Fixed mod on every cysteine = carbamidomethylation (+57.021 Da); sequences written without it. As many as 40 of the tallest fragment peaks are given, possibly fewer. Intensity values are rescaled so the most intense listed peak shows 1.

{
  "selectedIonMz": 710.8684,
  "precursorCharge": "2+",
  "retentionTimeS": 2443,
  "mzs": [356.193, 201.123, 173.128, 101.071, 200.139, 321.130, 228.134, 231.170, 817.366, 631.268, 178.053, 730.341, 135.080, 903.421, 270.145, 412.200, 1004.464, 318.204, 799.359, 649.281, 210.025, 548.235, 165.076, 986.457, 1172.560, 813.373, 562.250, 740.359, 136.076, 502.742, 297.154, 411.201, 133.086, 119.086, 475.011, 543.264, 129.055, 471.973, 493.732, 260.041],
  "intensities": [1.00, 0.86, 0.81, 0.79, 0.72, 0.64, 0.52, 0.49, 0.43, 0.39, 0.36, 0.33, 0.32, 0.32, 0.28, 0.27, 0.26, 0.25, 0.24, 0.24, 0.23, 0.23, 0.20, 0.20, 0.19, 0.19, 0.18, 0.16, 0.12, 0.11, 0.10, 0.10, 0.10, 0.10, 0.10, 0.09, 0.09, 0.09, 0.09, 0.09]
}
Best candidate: NLQPASEYTVSLV
Confidence: 99%
Other contenders: nothing close
PTMs: none; Elemental formula: C63H101N15O22; Theoretical neutral mass: 1419.7246 Da; Error: -1.6 ppm; Share of listed intensity explained: 46%; Bond coverage: 7 of 12; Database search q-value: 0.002; Source protein: Fibronectin (FN1, P02751); Taxon: Homo sapiens; Peptide ends: one end was not made by the enzyme
Annotated peaks: y2 (231.170), y3 (318.204), b2 (228.134), b3 (356.193), b7 (740.359), b8 (903.421), b9 (1004.464), b9-H2O (986.457), b11-H2O (1172.560), a2 (200.139), internal-QPA (297.154), internal-PASEY (548.235), internal-PASEYT (649.281), Imm-Q (101.071), Imm-Y (136.076)

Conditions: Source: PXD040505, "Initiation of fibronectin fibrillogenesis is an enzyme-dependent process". The specimen is from Homo sapiens. Digestion protease: trypsin. The fragments were produced by HCD.